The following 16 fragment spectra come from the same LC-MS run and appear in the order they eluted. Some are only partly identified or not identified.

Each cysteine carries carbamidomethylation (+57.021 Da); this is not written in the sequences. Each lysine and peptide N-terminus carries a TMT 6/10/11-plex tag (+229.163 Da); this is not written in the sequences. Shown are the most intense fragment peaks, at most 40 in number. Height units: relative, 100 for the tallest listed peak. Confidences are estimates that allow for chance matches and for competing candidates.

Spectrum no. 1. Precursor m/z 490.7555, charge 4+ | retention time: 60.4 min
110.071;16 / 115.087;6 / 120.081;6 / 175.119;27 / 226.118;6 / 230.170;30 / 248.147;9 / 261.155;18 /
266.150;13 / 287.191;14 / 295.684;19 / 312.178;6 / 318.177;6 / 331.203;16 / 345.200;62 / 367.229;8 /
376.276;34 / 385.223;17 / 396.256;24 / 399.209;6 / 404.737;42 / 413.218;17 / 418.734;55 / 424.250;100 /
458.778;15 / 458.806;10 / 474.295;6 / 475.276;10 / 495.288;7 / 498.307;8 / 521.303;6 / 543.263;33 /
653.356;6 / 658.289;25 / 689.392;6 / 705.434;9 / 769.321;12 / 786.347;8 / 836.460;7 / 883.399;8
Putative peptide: GHPPAFLQPQN[Deamidated]GSSHR (confidence 0.99)
Mass error: +0.8 ppm
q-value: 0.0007
Matched peaks: 110.071 is H immonium, 120.081 is F immonium, 175.119 is y1, 226.118 is QP internal, 230.170 is tag ion, 261.155 is b3^2+, 266.150 is PPA internal, 287.191 is b1, 312.178 is y2, 345.200 is b5^2+, 396.256 is a2, 399.209 is y3, 413.218 is PPAF internal, 418.734 is b6^2+, 424.250 is b2, 475.276 is b7^2+, 521.303 is b3, 543.263 is y5, 658.289 is y6, 689.392 is b5, 769.321 is y7-NH3, 786.347 is y7, 836.460 is b6, 883.399 is y8

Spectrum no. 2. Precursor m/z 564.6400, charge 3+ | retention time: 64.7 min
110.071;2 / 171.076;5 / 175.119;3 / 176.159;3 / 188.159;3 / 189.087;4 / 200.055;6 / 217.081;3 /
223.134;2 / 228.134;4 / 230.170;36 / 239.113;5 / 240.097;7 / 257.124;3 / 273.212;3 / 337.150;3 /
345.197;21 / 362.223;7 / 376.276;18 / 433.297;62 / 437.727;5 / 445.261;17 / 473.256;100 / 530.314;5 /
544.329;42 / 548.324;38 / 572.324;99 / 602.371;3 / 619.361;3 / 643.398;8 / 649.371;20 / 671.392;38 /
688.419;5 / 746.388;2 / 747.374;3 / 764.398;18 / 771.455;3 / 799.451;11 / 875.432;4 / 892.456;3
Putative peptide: DQVVQQN[Deamidated]TDGK isolated at M+1 (confidence 0.90)
Matched peaks: 189.087 is N[Deamidated]T-CO internal, 217.081 is N[Deamidated]T internal, 228.134 is QV internal, 230.170 is tag ion, 257.124 is QQ internal, 345.197 is b1, 376.276 is y1, 433.297 is y2, 437.727 is y6-H2O^2+, 445.261 is a2, 473.256 is b2, 530.314 is y3-H2O, 544.329 is a3, 548.324 is y3, 572.324 is b3, 643.398 is a4, 649.371 is y4, 671.392 is b4, 746.388 is y5-H2O, 747.374 is y5-NH3, 764.398 is y5, 771.455 is a5, 799.451 is b5, 875.432 is y6-NH3, 892.456 is y6

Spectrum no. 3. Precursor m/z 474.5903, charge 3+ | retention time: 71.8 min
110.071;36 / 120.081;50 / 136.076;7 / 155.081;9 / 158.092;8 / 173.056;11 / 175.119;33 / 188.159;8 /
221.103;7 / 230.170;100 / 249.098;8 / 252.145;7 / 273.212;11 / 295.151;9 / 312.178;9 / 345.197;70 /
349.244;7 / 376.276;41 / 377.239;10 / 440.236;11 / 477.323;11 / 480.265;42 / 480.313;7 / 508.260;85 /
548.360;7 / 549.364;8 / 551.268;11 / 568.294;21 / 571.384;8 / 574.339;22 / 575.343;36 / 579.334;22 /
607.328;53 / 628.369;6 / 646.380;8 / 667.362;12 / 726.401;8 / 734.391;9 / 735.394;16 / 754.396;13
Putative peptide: DYVFVQQHR isolated at M+1 (confidence 0.99)
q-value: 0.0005
Matched peaks: 110.071 is H immonium, 120.081 is F immonium, 136.076 is Y immonium, 158.092 is y1-NH3, 175.119 is y1, 230.170 is tag ion, 295.151 is y2-NH3, 312.178 is y2, 345.197 is b1, 440.236 is y3, 480.265 is a2, 508.260 is b2, 551.268 is y4-NH3, 568.294 is y4, 579.334 is a3, 607.328 is b3, 667.362 is y5, 726.401 is a4, 754.396 is b4

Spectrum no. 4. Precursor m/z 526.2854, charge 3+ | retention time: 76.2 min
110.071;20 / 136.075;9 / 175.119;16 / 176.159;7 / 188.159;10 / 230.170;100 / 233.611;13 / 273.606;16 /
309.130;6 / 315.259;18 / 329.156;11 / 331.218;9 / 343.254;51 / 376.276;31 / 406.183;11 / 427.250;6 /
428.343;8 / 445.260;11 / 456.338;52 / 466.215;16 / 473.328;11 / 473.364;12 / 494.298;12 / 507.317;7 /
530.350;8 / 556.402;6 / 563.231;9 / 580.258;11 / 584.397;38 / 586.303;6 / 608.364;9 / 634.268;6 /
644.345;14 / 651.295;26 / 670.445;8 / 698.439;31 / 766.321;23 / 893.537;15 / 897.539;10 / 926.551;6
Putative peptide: LIQNLDANHD[Dehydrated]GR (confidence 0.85) / none of these (confidence 0.15)
Mass error: +1.5 ppm
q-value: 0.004
Matched peaks: 110.071 is H immonium, 175.119 is y1, 230.170 is tag ion, 233.611 is y4^2+, 315.259 is a1, 329.156 is y3, 343.254 is b1, 428.343 is a2, 456.338 is b2, 466.215 is y4, 556.402 is a3, 563.231 is y5-NH3, 580.258 is y5, 584.397 is b3, 634.268 is y6-NH3, 651.295 is y6, 670.445 is a4, 698.439 is b4, 766.321 is y7, 926.551 is b6

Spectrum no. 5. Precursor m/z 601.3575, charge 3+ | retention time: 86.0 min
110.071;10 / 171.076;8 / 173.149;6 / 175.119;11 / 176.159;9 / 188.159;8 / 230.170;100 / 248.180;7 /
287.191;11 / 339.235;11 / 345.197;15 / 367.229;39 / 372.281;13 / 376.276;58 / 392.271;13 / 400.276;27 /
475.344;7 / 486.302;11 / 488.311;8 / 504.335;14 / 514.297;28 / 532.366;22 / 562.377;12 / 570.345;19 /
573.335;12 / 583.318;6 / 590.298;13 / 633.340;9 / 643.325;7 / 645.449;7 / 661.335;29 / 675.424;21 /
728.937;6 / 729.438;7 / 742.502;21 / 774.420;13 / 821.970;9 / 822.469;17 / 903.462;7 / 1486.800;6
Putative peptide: DTGSAIERPLGVK isolated at M+1 (confidence 0.99)
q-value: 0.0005
Matched peaks: 230.170 is tag ion, 345.197 is b1, 376.276 is y1, 475.344 is y2, 532.366 is y3, 590.298 is b4, 633.340 is a5, 643.325 is b5-H2O, 645.449 is y4, 661.335 is b5, 728.937 is y12^2+, 729.438 is y12^2+ isotope, 742.502 is y5, 774.420 is b6, 903.462 is b7

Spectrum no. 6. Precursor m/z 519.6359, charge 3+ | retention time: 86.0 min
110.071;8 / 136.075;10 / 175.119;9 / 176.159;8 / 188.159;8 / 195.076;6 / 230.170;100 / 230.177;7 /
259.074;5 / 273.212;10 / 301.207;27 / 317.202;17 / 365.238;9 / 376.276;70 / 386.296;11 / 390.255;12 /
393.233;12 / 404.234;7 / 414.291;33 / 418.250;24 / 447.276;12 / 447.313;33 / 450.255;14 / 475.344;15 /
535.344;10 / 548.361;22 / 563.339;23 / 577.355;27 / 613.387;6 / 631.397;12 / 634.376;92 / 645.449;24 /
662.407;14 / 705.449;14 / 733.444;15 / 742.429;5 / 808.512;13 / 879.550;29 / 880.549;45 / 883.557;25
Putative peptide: AIYGVQM[Oxidation]TAK isolated at M+1 (confidence 0.99)
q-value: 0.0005
Matched peaks: 136.075 is Y immonium, 230.170 is tag ion, 273.212 is a1, 301.207 is b1, 376.276 is y1, 386.296 is a2, 414.291 is b2, 447.313 is y2, 548.361 is y3, 577.355 is b3, 631.397 is y4-CH4SO, 634.376 is b4, 705.449 is a5, 733.444 is b5

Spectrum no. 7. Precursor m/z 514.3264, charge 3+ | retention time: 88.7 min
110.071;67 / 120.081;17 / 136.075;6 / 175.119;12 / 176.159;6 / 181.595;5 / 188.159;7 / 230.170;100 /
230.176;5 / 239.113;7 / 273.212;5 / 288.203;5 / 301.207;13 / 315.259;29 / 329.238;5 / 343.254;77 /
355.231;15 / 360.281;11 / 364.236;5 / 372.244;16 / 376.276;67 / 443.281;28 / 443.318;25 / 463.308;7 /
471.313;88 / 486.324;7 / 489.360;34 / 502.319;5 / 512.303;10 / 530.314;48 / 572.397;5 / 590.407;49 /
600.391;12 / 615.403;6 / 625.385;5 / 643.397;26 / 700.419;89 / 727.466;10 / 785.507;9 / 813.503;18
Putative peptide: AAASLGIHTIK isolated at M+1 (confidence 0.99)
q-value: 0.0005
Matched peaks: 110.071 is H immonium, 230.170 is tag ion, 239.113 is HT internal, 273.212 is a1, 301.207 is b1, 355.231 is y4-H2O^2+, 364.236 is y4^2+, 372.244 is b2, 376.276 is y1, 443.281 is b3, 489.360 is y2, 502.319 is a4, 512.303 is b4-H2O, 530.314 is b4, 572.397 is y3-H2O, 590.407 is y3, 615.403 is a5, 625.385 is b5-H2O, 643.397 is b5, 700.419 is b6, 727.466 is y4, 785.507 is a7, 813.503 is b7

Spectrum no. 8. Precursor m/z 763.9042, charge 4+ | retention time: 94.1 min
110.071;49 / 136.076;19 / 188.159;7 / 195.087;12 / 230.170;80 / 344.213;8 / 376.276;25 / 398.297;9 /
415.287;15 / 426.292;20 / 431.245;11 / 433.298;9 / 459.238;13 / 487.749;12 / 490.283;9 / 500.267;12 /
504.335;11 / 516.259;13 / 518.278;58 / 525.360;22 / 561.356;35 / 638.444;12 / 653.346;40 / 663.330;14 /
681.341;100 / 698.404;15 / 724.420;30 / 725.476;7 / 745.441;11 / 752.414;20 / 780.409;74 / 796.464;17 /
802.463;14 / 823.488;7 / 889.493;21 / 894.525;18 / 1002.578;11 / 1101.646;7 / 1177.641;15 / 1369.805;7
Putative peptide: NSSYVHGGLDSN[Deamidated]GKPADAVYGQK (confidence 0.95)
Mass error: +0.2 ppm
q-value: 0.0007
Matched peaks: 110.071 is H immonium, 136.076 is Y immonium, 195.087 is HG internal, 230.170 is tag ion, 344.213 is b1, 376.276 is y1, 415.287 is GK internal, 431.245 is b2, 459.238 is b6^2+, 487.749 is b7^2+, 490.283 is a3, 500.267 is b3-H2O, 504.335 is y2, 516.259 is b8^2+, 518.278 is b3, 561.356 is y3, 653.346 is a4, 663.330 is b4-H2O, 681.341 is b4, 724.420 is y4, 752.414 is a5, 780.409 is b5, 796.464 is y11^2+, 823.488 is y5, 894.525 is y6, 1177.641 is y9

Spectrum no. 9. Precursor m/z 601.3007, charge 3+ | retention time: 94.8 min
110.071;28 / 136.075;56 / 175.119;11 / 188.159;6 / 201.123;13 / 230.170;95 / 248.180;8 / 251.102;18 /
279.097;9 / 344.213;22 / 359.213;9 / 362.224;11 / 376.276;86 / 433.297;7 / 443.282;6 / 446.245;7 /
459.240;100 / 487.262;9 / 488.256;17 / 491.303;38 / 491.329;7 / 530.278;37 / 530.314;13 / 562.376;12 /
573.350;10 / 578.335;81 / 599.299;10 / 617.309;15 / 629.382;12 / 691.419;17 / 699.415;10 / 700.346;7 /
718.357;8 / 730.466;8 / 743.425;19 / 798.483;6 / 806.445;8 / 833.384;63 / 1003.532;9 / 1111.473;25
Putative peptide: NN[Deamidated]ASTDYDLSDK (confidence 0.95)
Mass error: +1.1 ppm
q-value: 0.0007
Matched peaks: 136.075 is Y immonium, 201.123 is LS internal, 230.170 is tag ion, 251.102 is DY-CO internal, 279.097 is DY internal, 344.213 is b1, 376.276 is y1, 459.240 is b2, 491.303 is y2, 530.278 is b3, 578.335 is y3, 599.299 is b4-H2O, 617.309 is b4, 691.419 is y4, 700.346 is b5-H2O, 718.357 is b5, 806.445 is y5, 833.384 is b6, 1111.473 is b8

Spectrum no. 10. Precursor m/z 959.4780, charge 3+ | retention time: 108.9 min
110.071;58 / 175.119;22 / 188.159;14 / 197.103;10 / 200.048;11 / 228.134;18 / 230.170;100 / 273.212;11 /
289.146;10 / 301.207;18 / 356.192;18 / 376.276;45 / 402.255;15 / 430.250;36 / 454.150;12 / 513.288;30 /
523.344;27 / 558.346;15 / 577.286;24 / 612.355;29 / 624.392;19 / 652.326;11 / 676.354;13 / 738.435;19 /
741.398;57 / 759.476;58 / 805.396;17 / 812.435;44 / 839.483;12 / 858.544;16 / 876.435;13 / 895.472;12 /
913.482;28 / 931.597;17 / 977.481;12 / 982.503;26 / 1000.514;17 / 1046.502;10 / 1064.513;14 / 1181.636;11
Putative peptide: AEM[Oxidation]VEATSHTTQYGGDLTNTFK isolated at M+1 (confidence 0.99)
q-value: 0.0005
Matched peaks: 110.071 is H immonium, 230.170 is tag ion, 273.212 is a1, 301.207 is b1, 376.276 is y1, 402.255 is a2, 430.250 is b2, 513.288 is b3-CH4SO, 523.344 is y2, 577.286 is b3, 612.355 is b4-CH4SO, 624.392 is y3, 676.354 is b4, 738.435 is y4, 741.398 is b5-CH4SO, 805.396 is b5, 812.435 is b6-CH4SO, 839.483 is y5, 876.435 is b6, 913.482 is b7-CH4SO, 977.481 is b7, 1000.514 is b8-CH4SO, 1046.502 is b8-H2O, 1064.513 is b8, 1181.636 is y9

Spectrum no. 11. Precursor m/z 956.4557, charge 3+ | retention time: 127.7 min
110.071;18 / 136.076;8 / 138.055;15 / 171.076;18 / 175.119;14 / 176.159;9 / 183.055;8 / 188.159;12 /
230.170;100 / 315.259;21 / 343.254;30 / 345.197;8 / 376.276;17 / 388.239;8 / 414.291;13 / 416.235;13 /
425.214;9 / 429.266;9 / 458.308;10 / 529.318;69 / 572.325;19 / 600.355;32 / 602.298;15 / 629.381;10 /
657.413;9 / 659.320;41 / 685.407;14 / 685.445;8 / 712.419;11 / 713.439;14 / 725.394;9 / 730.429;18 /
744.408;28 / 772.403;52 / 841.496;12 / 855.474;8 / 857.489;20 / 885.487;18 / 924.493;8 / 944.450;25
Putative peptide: QENVEDHYEMGEELGSGQFAIVR isolated at M+1 (confidence 0.60) / none of these (confidence 0.40)
Matched peaks: 110.071 is H immonium, 136.076 is Y immonium, 175.119 is y1, 230.170 is tag ion, 458.308 is y4, 944.450 is b6

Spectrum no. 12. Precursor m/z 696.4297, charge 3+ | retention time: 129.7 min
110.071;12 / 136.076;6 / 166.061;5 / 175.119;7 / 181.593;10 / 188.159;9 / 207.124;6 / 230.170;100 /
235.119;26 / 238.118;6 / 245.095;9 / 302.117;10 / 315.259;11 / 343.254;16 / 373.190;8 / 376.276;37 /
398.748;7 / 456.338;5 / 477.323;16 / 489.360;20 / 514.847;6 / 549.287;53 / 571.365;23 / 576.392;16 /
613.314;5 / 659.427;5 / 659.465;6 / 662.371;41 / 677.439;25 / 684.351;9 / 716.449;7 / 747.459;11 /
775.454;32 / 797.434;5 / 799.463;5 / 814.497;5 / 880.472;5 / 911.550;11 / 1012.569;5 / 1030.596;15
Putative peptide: LLDQKPSLEDLK isolated at M+1 (confidence 0.99)
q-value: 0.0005
Matched peaks: 230.170 is tag ion, 315.259 is a1, 343.254 is b1, 376.276 is y1, 456.338 is b2, 489.360 is y2, 571.365 is b3, 799.463 is b10^2+, 1030.596 is y7

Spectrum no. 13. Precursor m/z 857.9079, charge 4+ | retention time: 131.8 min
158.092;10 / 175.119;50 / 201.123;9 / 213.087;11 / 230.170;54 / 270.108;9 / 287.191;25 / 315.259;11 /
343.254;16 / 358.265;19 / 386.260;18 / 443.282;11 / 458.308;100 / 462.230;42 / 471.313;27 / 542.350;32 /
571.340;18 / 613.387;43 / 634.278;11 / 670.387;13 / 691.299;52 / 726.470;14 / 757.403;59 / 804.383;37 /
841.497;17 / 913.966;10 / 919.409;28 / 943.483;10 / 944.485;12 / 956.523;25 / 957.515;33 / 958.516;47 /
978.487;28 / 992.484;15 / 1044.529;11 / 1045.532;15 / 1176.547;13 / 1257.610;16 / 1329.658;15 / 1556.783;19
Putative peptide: LQAALDDEEAGGRPAMEPGN[Deamidated]GSLDLGGDSAER (confidence 0.90)
Mass error: +0.7 ppm
Matched peaks: 158.092 is y1-NH3, 175.119 is y1, 201.123 is SL internal, 230.170 is tag ion, 270.108 is PGN[Deamidated] internal, 315.259 is a1, 343.254 is b1, 462.230 is y4, 471.313 is b2, 542.350 is b3, 613.387 is b4, 634.278 is y6, 691.299 is y7, 726.470 is b5, 804.383 is y8, 841.497 is b6, 919.409 is y9, 956.523 is b7, 992.484 is b17^2+, 1176.547 is y12

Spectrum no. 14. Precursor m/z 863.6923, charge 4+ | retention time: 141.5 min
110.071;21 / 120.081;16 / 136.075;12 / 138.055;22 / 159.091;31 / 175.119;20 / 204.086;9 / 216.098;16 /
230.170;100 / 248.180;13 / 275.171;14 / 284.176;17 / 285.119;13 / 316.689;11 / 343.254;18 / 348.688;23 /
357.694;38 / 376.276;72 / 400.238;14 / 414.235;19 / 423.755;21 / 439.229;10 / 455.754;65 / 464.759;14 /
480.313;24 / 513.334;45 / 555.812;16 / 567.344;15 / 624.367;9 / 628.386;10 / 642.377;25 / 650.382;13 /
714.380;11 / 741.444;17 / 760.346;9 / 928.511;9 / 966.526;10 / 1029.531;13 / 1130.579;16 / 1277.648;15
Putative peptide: LHSM[Oxidation]LTVTESEWLSQSVFTCQVEHK isolated at M+1 (confidence 0.99)
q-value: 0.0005
Matched peaks: 110.071 is H immonium, 120.081 is F immonium, 159.091 is W immonium, 216.098 is SQ internal, 230.170 is tag ion, 275.171 is b3-H2O^2+, 284.176 is b3^2+, 343.254 is b1, 348.688 is b4-H2O^2+, 357.694 is b4^2+, 376.276 is y1, 414.235 is b5^2+, 455.754 is b6-H2O^2+, 464.759 is b6^2+, 480.313 is b2, 513.334 is y2, 555.812 is b8-H2O^2+, 567.344 is b3, 624.367 is y3-H2O, 642.377 is y3, 650.382 is b4-CH4SO, 714.380 is b4, 741.444 is y4, 928.511 is b6, 1029.531 is y6, 1130.579 is y7, 1277.648 is y8

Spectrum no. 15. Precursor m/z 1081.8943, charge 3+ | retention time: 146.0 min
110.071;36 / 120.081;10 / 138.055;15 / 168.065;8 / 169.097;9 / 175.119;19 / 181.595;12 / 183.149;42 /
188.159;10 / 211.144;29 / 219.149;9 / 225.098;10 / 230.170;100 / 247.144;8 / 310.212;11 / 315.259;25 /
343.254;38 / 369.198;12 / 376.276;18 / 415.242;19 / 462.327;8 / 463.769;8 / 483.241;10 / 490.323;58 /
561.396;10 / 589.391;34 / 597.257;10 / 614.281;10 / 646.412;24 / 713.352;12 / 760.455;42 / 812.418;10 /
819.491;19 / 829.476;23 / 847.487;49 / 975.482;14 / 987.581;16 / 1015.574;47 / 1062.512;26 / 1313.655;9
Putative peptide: IFVGNSPAPIVFENTDLHSYVVMNHGR isolated at M+1 (confidence 0.99)
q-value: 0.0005
Matched peaks: 110.071 is H immonium, 120.081 is F immonium, 169.097 is PA internal, 175.119 is y1, 183.149 is PI-CO internal, 211.144 is PI internal, 219.149 is FV-CO internal, 225.098 is HS internal, 230.170 is tag ion, 247.144 is FV internal, 310.212 is PIV internal, 315.259 is a1, 343.254 is b1, 369.198 is y3, 462.327 is a2, 483.241 is y4, 490.323 is b2, 561.396 is a3, 589.391 is b3, 597.257 is y5-NH3, 614.281 is y5, 646.412 is b4, 713.352 is y6, 760.455 is b5, 812.418 is y7, 819.491 is a6, 829.476 is b6-H2O, 847.487 is b6, 975.482 is y8, 987.581 is a8, 1015.574 is b8, 1062.512 is y9

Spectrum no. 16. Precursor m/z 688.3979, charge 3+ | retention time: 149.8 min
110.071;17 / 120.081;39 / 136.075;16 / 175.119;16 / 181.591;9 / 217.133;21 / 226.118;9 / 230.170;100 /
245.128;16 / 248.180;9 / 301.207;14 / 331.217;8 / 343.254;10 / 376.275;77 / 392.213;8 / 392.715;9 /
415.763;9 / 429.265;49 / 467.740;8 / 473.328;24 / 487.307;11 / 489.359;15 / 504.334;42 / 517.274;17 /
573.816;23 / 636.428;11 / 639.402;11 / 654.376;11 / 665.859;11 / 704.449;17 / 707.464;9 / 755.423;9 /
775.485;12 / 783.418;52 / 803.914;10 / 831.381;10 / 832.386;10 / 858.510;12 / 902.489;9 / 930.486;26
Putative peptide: AQPQEFPFLASIQK isolated at M+1 (confidence 0.99)
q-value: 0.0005
Matched peaks: 120.081 is F immonium, 217.133 is FP-CO internal, 226.118 is QP internal, 230.170 is tag ion, 245.128 is FP internal, 301.207 is b1, 376.275 is y1, 429.265 is b2, 487.307 is y2-NH3, 504.334 is y2, 654.376 is b4, 704.449 is y4, 755.423 is a5, 775.485 is y5, 783.418 is b5, 902.489 is a6, 930.486 is b6

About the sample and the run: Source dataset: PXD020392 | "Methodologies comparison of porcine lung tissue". The material is from Sus scrofa domesticus. Recorded for this sample: material: lung tissue; tmt mix: control and hydrogen sulfide inhalation lung samples; fraction: fraction 4. Digestion was done with trypsin. Peptides were fragmented with HCD and the spectra were recorded on Orbitrap Fusion Lumos.